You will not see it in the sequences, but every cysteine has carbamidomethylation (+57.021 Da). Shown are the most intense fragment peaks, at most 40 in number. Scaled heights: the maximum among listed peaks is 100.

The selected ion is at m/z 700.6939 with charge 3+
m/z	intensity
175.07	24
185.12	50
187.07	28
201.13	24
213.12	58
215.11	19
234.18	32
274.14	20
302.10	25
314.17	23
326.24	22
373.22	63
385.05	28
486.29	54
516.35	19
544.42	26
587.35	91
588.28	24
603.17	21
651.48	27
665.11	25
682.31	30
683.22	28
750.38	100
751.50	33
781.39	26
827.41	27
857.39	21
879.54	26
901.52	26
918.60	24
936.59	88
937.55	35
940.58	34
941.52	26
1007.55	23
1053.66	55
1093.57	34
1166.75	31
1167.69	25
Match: LVISMTFADDAGEYTIVVR
Match confidence: confident
Other candidates: -
PTMs: none
Elemental formula: C94H150N22O30S
Monoisotopic mass: 2099.0609 Da
Precursor error: -0.5 ppm
Matched intensity: 57%
Backbone bonds with an ion: 12 of 18
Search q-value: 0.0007
Organism: Homo sapiens
Peak assignments: y6 = 750.38, y5 = 587.35, y8 = 936.59, y3 = 373.22, b2 = 213.12, y4 = 486.29, a2 = 185.12, y8+i = 937.55, b10 = 1093.57, y6+i = 751.50, y3^2 = 187.07, y7 = 879.54, b5 = 544.42, y1 = 175.07, y5+i = 588.28, y9 = 1007.55, b3 = 326.24, y2 = 274.14

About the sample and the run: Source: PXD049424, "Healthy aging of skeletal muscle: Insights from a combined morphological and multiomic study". The sample derives from Homo sapiens. Sample conditions: material: skeletal muscle biopsy; clinical group: healthy (no neuromuscular disorder); extract: whole tissue protein lysate, tryptic digest. Peptides were generated by digestion with trypsin. Fragmentation by HCD; spectra measured on Orbitrap Fusion Lumos. Fragment tolerance: 0.5 m/z.